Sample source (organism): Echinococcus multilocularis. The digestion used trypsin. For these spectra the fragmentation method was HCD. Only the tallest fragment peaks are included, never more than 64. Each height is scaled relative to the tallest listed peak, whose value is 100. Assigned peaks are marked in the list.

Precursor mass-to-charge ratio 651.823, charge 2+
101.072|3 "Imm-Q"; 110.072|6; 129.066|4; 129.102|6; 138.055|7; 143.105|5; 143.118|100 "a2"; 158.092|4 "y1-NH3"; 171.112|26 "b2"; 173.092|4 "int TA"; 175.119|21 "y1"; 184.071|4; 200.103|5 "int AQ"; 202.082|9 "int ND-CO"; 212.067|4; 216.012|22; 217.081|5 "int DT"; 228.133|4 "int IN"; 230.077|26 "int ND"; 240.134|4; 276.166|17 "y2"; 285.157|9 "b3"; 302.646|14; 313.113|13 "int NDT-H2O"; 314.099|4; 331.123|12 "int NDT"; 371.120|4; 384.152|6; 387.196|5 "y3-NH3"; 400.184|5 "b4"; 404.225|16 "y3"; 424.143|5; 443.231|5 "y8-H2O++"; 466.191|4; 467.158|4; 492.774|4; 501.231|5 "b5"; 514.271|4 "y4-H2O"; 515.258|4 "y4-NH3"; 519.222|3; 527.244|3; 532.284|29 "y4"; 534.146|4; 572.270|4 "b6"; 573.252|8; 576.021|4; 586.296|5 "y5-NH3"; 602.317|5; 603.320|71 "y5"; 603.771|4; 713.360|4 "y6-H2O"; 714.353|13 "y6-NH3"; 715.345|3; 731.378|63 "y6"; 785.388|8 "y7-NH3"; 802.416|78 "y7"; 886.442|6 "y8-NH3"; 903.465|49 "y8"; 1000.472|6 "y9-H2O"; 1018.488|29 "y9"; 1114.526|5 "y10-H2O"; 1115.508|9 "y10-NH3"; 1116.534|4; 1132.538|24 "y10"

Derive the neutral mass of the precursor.
The neutral mass is 1301.631 Da, from (m/z − 1.00728) × 2.

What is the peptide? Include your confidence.
GINDTAQAQQTR (prob. 99%)